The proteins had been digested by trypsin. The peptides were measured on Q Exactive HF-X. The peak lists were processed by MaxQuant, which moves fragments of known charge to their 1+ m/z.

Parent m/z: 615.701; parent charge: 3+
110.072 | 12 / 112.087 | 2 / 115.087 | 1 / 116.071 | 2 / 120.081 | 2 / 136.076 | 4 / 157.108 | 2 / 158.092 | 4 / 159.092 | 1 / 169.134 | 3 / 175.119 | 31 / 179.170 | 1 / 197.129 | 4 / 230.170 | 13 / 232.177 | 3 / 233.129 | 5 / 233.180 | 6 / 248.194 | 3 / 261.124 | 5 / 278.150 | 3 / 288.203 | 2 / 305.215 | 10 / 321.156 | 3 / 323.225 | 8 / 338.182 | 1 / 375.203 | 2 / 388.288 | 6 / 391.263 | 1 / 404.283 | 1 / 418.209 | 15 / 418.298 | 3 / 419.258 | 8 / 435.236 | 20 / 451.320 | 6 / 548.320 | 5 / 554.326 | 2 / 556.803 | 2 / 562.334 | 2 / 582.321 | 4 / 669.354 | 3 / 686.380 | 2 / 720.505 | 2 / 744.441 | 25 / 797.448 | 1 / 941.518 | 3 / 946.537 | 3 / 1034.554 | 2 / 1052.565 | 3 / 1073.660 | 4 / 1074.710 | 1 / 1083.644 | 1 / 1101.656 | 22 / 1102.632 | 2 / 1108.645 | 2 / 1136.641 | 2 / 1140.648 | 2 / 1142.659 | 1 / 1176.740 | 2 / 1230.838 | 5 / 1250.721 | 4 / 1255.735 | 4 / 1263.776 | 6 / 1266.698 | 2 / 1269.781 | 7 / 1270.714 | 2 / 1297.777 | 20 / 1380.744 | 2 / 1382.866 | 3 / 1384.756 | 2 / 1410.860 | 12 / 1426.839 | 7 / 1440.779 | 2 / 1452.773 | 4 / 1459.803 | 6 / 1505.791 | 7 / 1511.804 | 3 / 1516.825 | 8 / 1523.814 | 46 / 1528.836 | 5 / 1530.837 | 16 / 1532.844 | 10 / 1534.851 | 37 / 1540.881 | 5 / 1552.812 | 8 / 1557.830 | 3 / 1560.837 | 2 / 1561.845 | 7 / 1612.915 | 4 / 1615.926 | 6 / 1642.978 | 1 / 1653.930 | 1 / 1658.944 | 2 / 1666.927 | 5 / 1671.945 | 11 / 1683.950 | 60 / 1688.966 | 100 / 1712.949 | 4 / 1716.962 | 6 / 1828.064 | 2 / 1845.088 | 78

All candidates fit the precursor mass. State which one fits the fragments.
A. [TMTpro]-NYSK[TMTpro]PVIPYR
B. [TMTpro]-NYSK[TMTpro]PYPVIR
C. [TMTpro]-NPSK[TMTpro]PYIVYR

A. Matched b and y ions stand at 14 for A, 10 for B and 4 for C.

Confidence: 99%
Interpreted peaks:
ion	m/z
imm. R-NH3	112.09
imm. Y	136.08
y1-H2O	157.11
y1-NH3	158.09
y1	175.12
cleaved tag	305.22
y2-NH3	321.16
y2	338.18
a1	391.26
y3-NH3	418.21
b1	419.26
y3	435.24
y4	548.32
a2	554.33
b2	582.32
b3	669.35
y6	744.44
a4	1073.66
b4-H2O	1083.64
b4	1101.66
y7	1176.74
y8	1263.78
a6	1269.78
b6	1297.78
a7	1382.87
b7	1410.86
y9	1426.84
parent	1845.09